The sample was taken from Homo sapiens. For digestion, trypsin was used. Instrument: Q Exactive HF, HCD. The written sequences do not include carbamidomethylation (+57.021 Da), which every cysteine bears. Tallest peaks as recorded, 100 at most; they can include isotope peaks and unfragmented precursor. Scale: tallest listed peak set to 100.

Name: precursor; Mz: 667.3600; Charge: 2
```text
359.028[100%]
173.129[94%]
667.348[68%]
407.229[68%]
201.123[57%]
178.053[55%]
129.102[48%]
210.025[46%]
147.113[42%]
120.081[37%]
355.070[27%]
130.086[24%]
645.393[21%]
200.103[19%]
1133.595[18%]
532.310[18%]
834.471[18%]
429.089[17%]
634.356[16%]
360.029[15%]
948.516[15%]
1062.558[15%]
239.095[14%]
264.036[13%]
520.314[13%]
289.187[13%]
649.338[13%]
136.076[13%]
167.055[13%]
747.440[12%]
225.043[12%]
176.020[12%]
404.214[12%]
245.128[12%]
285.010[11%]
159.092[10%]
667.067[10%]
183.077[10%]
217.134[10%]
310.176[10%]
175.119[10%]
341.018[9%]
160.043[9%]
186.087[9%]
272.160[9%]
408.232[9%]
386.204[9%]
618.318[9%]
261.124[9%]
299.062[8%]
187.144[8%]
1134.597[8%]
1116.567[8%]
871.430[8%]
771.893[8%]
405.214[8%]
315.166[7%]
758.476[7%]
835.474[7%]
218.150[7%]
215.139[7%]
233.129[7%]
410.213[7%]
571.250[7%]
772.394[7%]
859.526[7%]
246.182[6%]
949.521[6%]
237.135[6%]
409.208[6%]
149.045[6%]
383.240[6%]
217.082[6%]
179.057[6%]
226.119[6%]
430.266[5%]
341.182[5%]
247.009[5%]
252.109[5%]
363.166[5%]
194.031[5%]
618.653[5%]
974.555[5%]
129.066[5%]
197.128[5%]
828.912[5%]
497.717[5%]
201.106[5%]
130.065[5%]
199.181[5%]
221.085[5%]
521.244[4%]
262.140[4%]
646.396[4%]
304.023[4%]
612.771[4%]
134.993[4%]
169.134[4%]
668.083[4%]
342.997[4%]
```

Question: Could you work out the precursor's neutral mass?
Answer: The calculation (m/z − 1.00728) × 2 returns 1332.705 Da.

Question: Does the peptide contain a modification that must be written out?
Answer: No modification to report.

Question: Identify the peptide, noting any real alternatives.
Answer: SLANNSINLPYK [almost certain]

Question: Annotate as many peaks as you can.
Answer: 129.102: y1-H2O | 130.086: y1-NH3 | 136.076: Imm-Y | 147.113: y1 | 173.129: a2 | 201.123: b2 | 272.160: b3 | 310.176: y2 | 315.166: int(NSI) | 386.204: b4 | 407.229: y3 | 408.232: y3 13C | 520.314: y4 | 634.356: y5 | 747.440: y6 | 834.471: y7 | 835.474: y7 13C | 948.516: y8 | 949.521: y8 13C | 1062.558: y9 | 1116.567: y10-NH3 | 1133.595: y10 | 1134.597: y10 13C

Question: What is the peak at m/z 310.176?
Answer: m/z 310.176 is identified as y2, representing the last 2 residues (YK), charge 1+.

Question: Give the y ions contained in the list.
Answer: y1, y2, y3, y4, y5, y6, y7, y8, y9 and y10.

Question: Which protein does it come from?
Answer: Myocilin opposite strand protein (MYOCOS, A0A1B0GUC4), residues 5 to 16.

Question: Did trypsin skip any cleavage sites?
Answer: None were missed.